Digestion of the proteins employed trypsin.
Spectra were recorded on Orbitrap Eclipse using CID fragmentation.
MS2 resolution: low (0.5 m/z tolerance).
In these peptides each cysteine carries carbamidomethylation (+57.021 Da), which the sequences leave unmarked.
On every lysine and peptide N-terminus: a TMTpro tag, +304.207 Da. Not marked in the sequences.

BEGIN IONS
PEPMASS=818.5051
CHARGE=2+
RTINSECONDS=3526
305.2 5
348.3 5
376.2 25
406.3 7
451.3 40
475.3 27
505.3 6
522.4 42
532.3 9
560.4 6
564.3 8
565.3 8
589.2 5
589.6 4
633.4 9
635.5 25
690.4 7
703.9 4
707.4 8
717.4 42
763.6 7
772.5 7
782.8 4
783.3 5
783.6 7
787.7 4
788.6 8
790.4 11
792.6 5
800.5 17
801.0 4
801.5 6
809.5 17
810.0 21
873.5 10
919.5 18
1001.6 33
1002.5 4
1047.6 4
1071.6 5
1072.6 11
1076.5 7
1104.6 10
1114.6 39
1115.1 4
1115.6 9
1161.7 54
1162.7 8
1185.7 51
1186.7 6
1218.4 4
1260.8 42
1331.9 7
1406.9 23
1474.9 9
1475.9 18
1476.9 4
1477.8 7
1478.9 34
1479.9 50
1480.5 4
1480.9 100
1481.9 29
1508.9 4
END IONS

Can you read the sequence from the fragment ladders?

A neutral mass of 1634.996 Da follows from the precursor at m/z 818.5051 with charge 2+.

y ladder from the C-terminus, baseline water + proton = 19.018:
y1 451.3: +432.3 = K(+304.21)
y2 522.4: +71.1 = A
y3 635.5: +113.1 = L/I
y4 763.6: +128.1 = Q
y 919.5: +155.9 = a mass that would fit R, or G + V
y 1047.6: +128.1 = Q
y 1104.6: +57.0 = G
y 1161.7: +57.1 = G
y 1260.8: +99.1 = V
Final y -> MH+: 375.2 = A with the terminal +304.21

With a proton (1.007) as the starting point, the b ladder from the N-terminus reads:
b1 376.2: +375.2 = A with the terminal +304.21
b2 475.3: +99.1 = V
b3 532.3: +57.0 = G
b4 589.2: +56.9 = G
b5 717.4: +128.2 = Q
b 873.5: +156.1 = a mass that would fit R, or G + V
b 1001.6: +128.1 = Q
b 1114.6: +113.0 = L/I
b 1185.7: +71.1 = A
Taking water and the last b ion from MH+ leaves 432.3 = K(+304.21)

Sequence with mass gaps: AVGGQ{156.1}QLAK. Leu and Ile weigh the same, so both are written L.

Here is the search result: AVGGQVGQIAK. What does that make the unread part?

156.1 Da is VG, whose residues add up to 156.090.
Peptide mass: 1634.996 Da (calculated).

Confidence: 0.99
Peaks accounted for: 451.3 [y1] | 522.4 [y2] | 635.5 [y3] | 763.6 [y4] | 919.5 [y6] | 1047.6 [y7] | 1104.6 [y8] | 1161.7 [y9] | 1260.8 [y10] | 376.2 [b1] | 475.3 [b2] | 532.3 [b3] | 589.2 [b4] | 717.4 [b5] | 873.5 [b7] | 1001.6 [b8] | 1114.6 [b9] | 1185.7 [b10] | 505.3 [y2-NH3] | 348.3 [a1] | 788.6 [a6] | 809.5 [precursor-H2O++] | 1002.5 [b8 iso1] | 1162.7 [y9 iso1] | 1186.7 [b10 iso1]